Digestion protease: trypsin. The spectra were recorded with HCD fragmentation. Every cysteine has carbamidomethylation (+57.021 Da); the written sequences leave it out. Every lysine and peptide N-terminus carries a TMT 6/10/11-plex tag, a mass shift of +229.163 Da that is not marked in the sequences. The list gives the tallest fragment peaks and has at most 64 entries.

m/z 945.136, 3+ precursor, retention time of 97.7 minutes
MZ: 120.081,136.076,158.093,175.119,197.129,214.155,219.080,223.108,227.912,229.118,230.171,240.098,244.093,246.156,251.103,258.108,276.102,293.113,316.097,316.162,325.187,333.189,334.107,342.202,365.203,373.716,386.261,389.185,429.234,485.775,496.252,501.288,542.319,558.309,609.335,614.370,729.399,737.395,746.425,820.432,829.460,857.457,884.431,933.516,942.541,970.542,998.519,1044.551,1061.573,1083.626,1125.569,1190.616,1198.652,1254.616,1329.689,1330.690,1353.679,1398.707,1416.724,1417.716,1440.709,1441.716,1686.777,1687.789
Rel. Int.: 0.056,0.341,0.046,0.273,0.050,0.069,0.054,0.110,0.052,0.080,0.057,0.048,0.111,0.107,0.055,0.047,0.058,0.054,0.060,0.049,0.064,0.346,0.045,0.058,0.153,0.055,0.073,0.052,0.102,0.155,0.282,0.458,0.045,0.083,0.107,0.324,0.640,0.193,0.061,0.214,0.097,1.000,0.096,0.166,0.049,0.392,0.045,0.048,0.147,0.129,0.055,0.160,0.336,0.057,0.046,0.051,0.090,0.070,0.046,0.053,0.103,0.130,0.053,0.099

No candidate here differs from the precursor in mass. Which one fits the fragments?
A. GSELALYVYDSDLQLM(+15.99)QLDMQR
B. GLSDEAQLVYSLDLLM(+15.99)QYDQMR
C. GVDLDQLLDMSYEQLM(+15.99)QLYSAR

C
Matched b and y ions stand at 1 for A, 1 for B and 19 for C.

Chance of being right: 0.99
Annotated peaks: 857.457: b6 | 729.399: b5 | 501.288: b3 | 970.542: b7 | 333.189: y3 | 136.076: imm Y | 1198.652: b9 | 614.370: b4 | 496.252: y4 | 175.119: y1 | 820.432: y7-CH4SO | 737.395: y6 | 933.516: y8-CH4SO | 1190.616: y10-CH4SO | 1061.573: y9-CH4SO | 1441.716: y12-CH4SO isotope | 1083.626: b8 | 244.093: int(DQ) | 223.108: int(SY-CO) | 246.156: y2 | 609.335: y5 | 1440.709: y12-CH4SO | 1687.789: y14-CH4SO isotope | 829.460: a6 | 884.431: y7 | 1353.679: y11-CH4SO | 229.118: int(DL) | 386.261: b2 | 1398.707: b11-H2O | 316.097: int(DMS-H2O) | 276.102: int(M(+15.99)Q) | 342.202: int(LLD) | 1254.616: y10 | 230.171: whole tag | 251.103: int(SY) | 1125.569: y9 | 219.080: int(MS) | 293.113: int(YE) | 1417.716: b11 isotope | 1686.777: y14-CH4SO | 389.185: int(QLM(+15.99)) | 1330.690: b10 isotope | 942.541: a7 | 316.162: y3-NH3 | 240.098: int(EQ-H2O) | 258.108: int(EQ) | 1416.724: b11 | 158.093: y1-NH3 | 1329.689: b10 | 334.107: int(DMS)